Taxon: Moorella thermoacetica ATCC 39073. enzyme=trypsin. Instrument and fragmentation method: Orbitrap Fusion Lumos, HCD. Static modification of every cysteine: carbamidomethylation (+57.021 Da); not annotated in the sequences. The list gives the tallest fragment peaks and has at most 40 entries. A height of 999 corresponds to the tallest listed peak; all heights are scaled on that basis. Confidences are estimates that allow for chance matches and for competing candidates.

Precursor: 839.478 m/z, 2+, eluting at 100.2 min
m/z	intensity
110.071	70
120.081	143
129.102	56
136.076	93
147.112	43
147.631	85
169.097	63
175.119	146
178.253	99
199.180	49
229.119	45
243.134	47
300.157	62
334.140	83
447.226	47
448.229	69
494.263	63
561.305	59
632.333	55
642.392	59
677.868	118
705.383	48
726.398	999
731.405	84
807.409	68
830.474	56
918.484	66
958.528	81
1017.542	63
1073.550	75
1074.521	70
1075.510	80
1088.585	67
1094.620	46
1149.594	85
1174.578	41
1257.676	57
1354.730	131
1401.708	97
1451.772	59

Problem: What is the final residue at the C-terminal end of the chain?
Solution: R, that is, arginine.

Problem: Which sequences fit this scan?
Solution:
* LIPPALDQVVAGTLDR (firm, 99%)

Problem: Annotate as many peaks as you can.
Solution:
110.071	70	?
120.081	143	?
129.102	56	?
136.076	93	?
147.112	43	?
147.631	85	?
169.097	63	internal PA
175.119	146	y1
178.253	99	?
199.180	49	a2
229.119	45	internal LD
243.134	47	?
300.157	62	internal ALD
334.140	83	?
447.226	47	?
448.229	69	?
494.263	63	internal PPALD
561.305	59	y5
632.333	55	y6
642.392	59	?
677.868	118	y13²⁺
705.383	48	?
726.398	999	y14²⁺
731.405	84	y7
807.409	68	?
830.474	56	y8
918.484	66	?
958.528	81	y9
1017.542	63	?
1073.550	75	y10
1074.521	70	?
1075.510	80	?
1088.585	67	?
1094.620	46	?
1149.594	85	?
1174.578	41	?
1257.676	57	y12
1354.730	131	y13
1401.708	97	?
1451.772	59	y14

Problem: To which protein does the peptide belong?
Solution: ATP-dependent helicase/deoxyribonuclease subunit B (addB, Q2RL78), residues 572 to 587 (other genes whose proteins hold it: 1).

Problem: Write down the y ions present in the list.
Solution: y1, y5, y6, y7, y8, y9, y10, y12, y13 and y14.